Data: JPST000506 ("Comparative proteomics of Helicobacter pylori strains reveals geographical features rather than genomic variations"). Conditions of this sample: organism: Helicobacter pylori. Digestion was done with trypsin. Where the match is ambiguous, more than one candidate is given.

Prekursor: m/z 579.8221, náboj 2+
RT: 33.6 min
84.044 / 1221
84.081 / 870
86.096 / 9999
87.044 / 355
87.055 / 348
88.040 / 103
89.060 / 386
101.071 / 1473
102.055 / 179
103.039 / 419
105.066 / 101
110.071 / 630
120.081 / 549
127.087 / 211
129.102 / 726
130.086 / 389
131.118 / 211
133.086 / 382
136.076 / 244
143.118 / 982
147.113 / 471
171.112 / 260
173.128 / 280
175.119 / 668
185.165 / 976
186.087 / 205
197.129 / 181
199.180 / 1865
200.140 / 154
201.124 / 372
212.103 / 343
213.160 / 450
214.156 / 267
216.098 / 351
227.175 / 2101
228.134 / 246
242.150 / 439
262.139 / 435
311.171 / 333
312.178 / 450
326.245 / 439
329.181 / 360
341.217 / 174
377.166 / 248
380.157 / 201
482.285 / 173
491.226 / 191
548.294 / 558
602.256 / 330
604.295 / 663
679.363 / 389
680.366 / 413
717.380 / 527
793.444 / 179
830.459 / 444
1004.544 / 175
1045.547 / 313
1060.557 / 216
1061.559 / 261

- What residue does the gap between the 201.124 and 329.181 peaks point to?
  Here the gap is 128.057, a match for glutamine (Q) with its residue mass of 128.059.

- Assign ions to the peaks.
  84.044 = immonium Q-17, 84.081 = immonium K-17, 86.096 = immonium L/I, 87.055 = immonium N, 88.040 = immonium D, 101.071 = immonium Q, 129.102 = y1-18, 130.086 = y1-17, 147.113 = y1, 173.128 = a2, 199.180 = LI-28 internal, 200.140 = IN-28 internal, 201.124 = b2, 214.156 = QL-28 internal, 216.098 = SQ internal, 227.175 = LI internal, 228.134 = IN internal, 242.150 = QL internal, 262.139 = y2, 311.171 = b3-18, 329.181 = b3, 341.217 = LIN internal, 377.166 = y3, 604.295 = y5, 717.380 = y6, 830.459 = y7, 1045.547 = y9

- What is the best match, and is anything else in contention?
  * ISQLINLDDK | 0.99

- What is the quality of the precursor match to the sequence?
  Calculation gives m/z 579.8219, hence an error of +0.4 ppm.

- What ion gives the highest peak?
  That's immonium L/I at m/z 86.096, in other words the immonium ion of leucine or isoleucine.

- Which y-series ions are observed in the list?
  y1, y2, y3, y5, y6, y7 and y9.

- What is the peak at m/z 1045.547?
  The ion observed at m/z 1045.547 is y9. It represents the last 9 residues (SQLINLDDK), charge 1+.